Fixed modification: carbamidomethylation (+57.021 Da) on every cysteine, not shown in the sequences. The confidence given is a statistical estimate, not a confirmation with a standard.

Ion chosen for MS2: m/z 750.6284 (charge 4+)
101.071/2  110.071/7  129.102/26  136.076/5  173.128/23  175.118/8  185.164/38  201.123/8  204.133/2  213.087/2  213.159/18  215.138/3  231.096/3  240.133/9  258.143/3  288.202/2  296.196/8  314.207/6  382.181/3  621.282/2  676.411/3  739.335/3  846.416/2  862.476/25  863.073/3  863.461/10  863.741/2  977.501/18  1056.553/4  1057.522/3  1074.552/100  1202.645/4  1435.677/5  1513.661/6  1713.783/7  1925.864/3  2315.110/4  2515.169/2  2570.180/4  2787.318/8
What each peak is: 1074.552 = y9; 185.164 = a2; 862.476 = y7; 173.128 = TV-CO internal; 977.501 = y8; 213.159 = b2; 240.133 = KE-H2O internal; 201.123 = TV internal; 175.118 = y1; 296.196 = b3-H2O; 2787.318 = y24; 110.071 = imm. H; 314.207 = b3; 1056.553 = y9-H2O; 1202.645 = y10; 2315.110 = y19; 2570.180 = y22-NH3; 1057.522 = y9-NH3; 215.138 = LT internal; 676.411 = y5; 231.096 = ET internal; 863.073 = y22+++; 258.143 = KE internal; 101.071 = imm. Q; 213.087 = PN[+0.9840] internal; 288.202 = y2
Interpretation: VLTVASNHEETKETEEKPN[+0.9840]GEQFLIR
Chance of being right: 0.90
Modified residues: deamidation on N19 | Mass error: -1.3 ppm | Measured neutral mass: 2998.484 Da

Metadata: Recorded for this sample: material: cell pellet. Digestion of the proteins employed trypsin. Acquisition instrument: Q Exactive.